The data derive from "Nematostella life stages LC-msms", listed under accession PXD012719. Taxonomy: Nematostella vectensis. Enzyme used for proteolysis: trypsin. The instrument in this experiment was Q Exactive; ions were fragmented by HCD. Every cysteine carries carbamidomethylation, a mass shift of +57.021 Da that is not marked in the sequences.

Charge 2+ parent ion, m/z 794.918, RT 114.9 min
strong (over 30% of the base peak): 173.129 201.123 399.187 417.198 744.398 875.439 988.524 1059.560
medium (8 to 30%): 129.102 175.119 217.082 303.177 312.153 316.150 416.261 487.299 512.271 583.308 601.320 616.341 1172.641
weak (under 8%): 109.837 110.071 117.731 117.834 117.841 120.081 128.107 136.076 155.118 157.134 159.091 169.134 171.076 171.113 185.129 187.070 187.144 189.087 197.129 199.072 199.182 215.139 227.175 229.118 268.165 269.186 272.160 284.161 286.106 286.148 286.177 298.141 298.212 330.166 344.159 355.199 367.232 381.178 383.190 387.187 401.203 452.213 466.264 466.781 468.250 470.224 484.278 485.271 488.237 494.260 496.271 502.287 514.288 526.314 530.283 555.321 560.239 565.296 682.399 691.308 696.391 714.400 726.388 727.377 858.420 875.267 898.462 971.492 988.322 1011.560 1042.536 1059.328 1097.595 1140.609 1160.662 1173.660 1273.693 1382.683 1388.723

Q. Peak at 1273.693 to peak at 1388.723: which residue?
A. The difference is 115.030, which corresponds to aspartate (D), residue mass 115.027.

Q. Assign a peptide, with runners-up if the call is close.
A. SLDTIALMQEAIQR (99%)

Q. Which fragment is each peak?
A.
175.119,y1
303.177,y2
416.261,y3
487.299,y4
616.341,y5
744.398,y6
875.439,y7
988.524,y8
1059.560,y9
1172.641,y10
1273.693,y11
1388.723,y12
201.123,b2
316.150,b3
417.198,b4
530.283,b5
601.320,b6
714.400,b7
286.148,y2-NH3
726.388,y6-H2O
727.377,y6-NH3
858.420,y7-NH3
971.492,y8-NH3
1042.536,y9-NH3
298.141,b3-H2O
399.187,b4-H2O
512.271,b5-H2O
583.308,b6-H2O
696.391,b7-H2O
173.129,a2
502.287,a5
157.134,internal IA-CO
185.129,internal IA
187.144,internal TI-CO
189.087,internal DT-CO
197.129,internal TI-H2O
199.072,internal DT-H2O
215.139,internal TI
217.082,internal DT
229.118,internal LD
268.165,internal TIA-H2O
286.177,internal TIA
298.212,internal IAL
312.153,internal LDT-H2O
330.166,internal LDT
401.203,internal DTIA

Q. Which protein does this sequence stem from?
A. Hcy-binding domain-containing protein (NEMVEDRAFT_v1g197687, A7RIN6), residues 223 to 236 (shared; other genes: 2).

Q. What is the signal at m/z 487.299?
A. The ion y4 gives the peak at m/z 487.299; it corresponds to the last 4 residues (AIQR), charge 1+.